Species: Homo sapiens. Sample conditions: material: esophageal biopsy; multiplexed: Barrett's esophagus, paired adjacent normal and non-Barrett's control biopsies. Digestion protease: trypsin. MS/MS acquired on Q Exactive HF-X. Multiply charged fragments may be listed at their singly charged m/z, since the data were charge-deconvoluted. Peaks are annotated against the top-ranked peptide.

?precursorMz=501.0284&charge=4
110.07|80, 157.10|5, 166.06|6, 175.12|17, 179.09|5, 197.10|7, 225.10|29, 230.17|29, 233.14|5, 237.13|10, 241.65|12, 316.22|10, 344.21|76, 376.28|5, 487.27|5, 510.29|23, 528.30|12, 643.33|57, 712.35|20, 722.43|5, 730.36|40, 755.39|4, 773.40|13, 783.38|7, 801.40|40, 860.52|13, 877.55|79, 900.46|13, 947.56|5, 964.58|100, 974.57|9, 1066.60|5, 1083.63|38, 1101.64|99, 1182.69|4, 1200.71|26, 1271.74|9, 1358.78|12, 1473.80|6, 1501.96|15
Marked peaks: H immonium 110.07 | y1+ 175.12 | HS-CO internal 197.10 | HS internal 225.10 | cleaved tag 230.17 | VH internal 237.13 | a1+ 316.22 | b1+ 344.21 | b3-H2O+ 510.29 | b3+ 528.30 | b4+ 643.33 | b5-H2O+ 712.35 | b5+ 730.36 | a6+ 773.40 | b6-H2O+ 783.38 | b6+ 801.40 | y5-NH3+ 860.52 | y5+ 877.55 | b7+ 900.46 | y6-NH3+ 947.56 | y6+ 964.58 | y7-H2O+ 1083.63 | y7+ 1101.64 | y8-H2O+ 1182.69 | y8+ 1200.71 | y9+ 1271.74 | y10+ 1358.78 | y11+ 1473.80
Possible sequences: {"(tmt)-NPSDSAVHSPFTK(tmt)R": "99%"}
Molecular formula: C82[13C]8H143N23[15N]2O26
Precursor mass error: -0.0 ppm
Share of listed intensity explained: 92%
Bonds covered: 9 of 13
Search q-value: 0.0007
Protein's organism: Homo sapiens
Neutral mass: 2000.084 Da